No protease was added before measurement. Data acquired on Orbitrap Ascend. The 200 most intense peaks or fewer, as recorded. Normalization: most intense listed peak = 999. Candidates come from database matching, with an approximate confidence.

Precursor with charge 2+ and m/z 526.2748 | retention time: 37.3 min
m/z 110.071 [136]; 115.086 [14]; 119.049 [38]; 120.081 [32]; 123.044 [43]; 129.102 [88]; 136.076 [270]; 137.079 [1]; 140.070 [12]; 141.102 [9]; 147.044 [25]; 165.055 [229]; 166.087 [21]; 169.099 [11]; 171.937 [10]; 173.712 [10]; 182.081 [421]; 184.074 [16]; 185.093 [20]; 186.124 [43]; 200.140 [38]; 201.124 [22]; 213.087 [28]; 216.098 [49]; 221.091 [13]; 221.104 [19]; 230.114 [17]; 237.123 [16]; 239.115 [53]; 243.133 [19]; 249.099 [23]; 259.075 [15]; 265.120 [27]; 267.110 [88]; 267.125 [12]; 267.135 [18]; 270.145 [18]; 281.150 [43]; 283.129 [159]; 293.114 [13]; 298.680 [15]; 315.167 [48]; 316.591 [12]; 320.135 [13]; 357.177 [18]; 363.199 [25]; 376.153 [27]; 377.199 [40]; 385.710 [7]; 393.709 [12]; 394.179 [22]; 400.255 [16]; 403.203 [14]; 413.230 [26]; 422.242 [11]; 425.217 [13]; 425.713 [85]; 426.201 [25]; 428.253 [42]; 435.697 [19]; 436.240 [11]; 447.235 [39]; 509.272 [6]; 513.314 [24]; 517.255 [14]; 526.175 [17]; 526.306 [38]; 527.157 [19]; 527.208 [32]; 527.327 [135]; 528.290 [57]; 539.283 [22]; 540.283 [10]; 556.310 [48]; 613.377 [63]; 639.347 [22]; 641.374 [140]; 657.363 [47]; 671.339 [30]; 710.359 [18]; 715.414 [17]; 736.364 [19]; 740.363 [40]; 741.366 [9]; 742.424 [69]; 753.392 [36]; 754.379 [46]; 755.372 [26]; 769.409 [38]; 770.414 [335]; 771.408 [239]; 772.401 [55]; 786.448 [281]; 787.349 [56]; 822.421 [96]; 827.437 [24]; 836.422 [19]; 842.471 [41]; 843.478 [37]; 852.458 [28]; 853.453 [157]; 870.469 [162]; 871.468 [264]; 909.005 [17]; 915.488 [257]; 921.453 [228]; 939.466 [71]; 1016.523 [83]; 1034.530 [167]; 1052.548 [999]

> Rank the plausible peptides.
AKDIQTNVY
Match probability: 0.99
Close rivals: nothing close

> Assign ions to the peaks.
m/z 136.076: immonium Y
m/z 137.079: immonium Y+i
m/z 182.081: y1
m/z 200.140: b2
m/z 270.145: b5-NH3²⁺
m/z 281.150: y2
m/z 315.167: b3
m/z 357.177: internal-DIQ
m/z 377.199: b7-H2O²⁺
m/z 400.255: a4
m/z 428.253: b4
m/z 539.283: b5-NH3
m/z 540.283: b5-NH3+i
m/z 556.310: b5
m/z 639.347: b6-H2O
m/z 657.363: b6
m/z 753.392: b7-H2O
m/z 754.379: b7-NH3
m/z 771.408: b7
m/z 842.471: a8
m/z 843.478: a8+i
m/z 852.458: b8-H2O
m/z 870.469: b8
Probably mixed in: HEAERNIAL [z=2] - b2 267.110, y6 715.414, y7 786.448, y8 915.488, b8 921.453